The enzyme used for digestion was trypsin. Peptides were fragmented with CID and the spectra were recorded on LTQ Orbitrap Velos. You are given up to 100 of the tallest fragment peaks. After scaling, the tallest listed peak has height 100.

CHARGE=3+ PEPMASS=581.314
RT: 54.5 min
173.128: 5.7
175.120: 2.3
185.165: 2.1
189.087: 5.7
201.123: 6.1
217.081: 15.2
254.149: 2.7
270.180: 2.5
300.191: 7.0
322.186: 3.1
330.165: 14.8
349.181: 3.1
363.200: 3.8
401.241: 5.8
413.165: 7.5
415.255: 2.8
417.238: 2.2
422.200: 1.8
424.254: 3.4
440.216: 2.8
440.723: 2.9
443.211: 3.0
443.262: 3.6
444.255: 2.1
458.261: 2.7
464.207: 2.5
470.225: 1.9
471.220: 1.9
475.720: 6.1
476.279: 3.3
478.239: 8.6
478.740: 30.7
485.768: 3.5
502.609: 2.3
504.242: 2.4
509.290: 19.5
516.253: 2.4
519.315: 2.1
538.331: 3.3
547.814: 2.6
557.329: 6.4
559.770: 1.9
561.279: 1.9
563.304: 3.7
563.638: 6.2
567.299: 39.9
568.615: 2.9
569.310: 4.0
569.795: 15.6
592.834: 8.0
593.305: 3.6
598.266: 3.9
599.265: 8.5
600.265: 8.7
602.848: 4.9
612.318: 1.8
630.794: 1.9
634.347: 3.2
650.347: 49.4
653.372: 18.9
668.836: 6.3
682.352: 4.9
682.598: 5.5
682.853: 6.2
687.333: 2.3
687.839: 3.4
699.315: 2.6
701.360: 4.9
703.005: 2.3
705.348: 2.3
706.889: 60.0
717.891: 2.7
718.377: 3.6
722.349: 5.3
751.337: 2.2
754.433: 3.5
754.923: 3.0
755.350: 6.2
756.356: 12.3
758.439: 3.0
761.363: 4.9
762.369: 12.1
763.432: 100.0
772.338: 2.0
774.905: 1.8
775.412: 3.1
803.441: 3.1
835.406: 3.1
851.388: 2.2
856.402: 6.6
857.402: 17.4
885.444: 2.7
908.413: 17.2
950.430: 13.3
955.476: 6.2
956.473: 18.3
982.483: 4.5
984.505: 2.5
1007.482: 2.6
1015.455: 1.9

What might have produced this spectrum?
SELIDTLHAKN(+0.98)GTLTK, probability 95%

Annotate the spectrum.
189.087: a2
217.081: b2
322.186: internal LHA
330.165: b3
417.238: y8++
485.768: y9++
509.290: y14+++
519.315: y5
592.834: y11++
612.318: b11++
650.347: y12++
706.889: y13++
754.923: y14-NH3++
763.432: y14++